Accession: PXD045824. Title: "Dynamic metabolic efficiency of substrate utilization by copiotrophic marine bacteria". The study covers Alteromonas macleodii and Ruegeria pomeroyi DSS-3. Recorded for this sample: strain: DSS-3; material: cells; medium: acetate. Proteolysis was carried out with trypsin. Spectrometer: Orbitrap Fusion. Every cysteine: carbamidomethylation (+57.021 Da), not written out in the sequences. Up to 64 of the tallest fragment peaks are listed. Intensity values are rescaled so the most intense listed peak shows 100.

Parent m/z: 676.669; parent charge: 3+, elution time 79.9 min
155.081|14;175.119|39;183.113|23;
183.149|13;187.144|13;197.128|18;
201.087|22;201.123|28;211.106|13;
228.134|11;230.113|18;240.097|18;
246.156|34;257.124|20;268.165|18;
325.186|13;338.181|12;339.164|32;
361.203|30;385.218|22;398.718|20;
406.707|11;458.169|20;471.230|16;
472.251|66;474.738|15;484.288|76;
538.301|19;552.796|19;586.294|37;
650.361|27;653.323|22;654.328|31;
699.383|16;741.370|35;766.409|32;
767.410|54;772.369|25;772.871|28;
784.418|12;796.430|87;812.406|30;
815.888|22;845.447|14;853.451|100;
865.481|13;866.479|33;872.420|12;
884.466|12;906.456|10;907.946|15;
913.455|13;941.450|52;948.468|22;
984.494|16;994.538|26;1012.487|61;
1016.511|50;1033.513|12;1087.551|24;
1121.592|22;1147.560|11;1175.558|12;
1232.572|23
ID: RVEVPCAEAYGPLNPEAR
P(correct): 0.99
Monoisotopic mass: 2026.9895 Da
Explained intensity: 58%
Backbone bonds with an ion: 13 of 17
Protein: Peptidyl-prolyl cis-trans isomerase (SPOA0438, Q5LKE3)
Protein positions: 60-77
Observed mass: 2026.985 Da
Stretches of unproven order: R1-E3, P5-C6, P15-E16
Peak identities: y8 = 853.451, y7 = 796.430, b4 = 484.288, y4 = 472.251, b9 = 1012.487, b8 = 941.450, y9 = 1016.511, y1 = 175.119, y5 = 586.294, b6 = 741.370, y2 = 246.156, b7 = 812.406, y10 = 1087.551, b11 = 1232.572, int(AE) = 201.087, b3 = 385.218, int(PCAE) = 458.169, y7²⁺ = 398.718, int(GPL) = 268.165, int(VP) = 197.128, a9 = 984.494, b8²⁺ = 471.230, y6 = 699.383, int(GP) = 155.081, int(PLN) = 325.186, a8 = 913.455, a7 = 784.418, b10 = 1175.558, int(LN) = 228.134, b7²⁺ = 406.707, a10 = 1147.560